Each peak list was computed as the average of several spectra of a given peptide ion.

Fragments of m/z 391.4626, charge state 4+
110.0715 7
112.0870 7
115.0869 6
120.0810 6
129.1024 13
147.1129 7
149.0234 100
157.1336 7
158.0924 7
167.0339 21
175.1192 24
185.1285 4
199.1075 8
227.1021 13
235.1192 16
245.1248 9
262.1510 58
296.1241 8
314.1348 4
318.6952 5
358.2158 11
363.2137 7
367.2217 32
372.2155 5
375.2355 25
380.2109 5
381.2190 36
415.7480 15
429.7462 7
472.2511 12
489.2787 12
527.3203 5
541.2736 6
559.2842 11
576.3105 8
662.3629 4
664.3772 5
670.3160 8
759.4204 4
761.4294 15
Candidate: PHKIEGVPESNISR
Probability correct: 0.99
Modifications: none
Calculated monoisotopic mass: 1561.8213 Da
Intensity explained: 54%
Cleavages seen: 10 of 13
Organism: Escherichia coli
Explained peaks: 175.1192 = y1, 262.1510 = y2, 375.2355 = y3, 489.2787 = y4, 576.3105 = y5, 235.1192 = b2, 363.2137 = b3, 662.3629 = b6, 761.4294 = b7, 381.2190 = b7++, 429.7462 = b8++, 158.0924 = y1-NH3, 245.1248 = y2-NH3, 472.2511 = y4-NH3, 559.2842 = y5-NH3, 372.2155 = b7-H2O++, 199.1075 = internal-PE-CO, 227.1021 = internal-PE, 296.1241 = internal-PES-H2O, 314.1348 = internal-PES, 110.0715 = imm. H, 112.0870 = imm. R-NH3

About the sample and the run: The sample analysed here came from Escherichia coli. Fragmentation was carried out by HCD.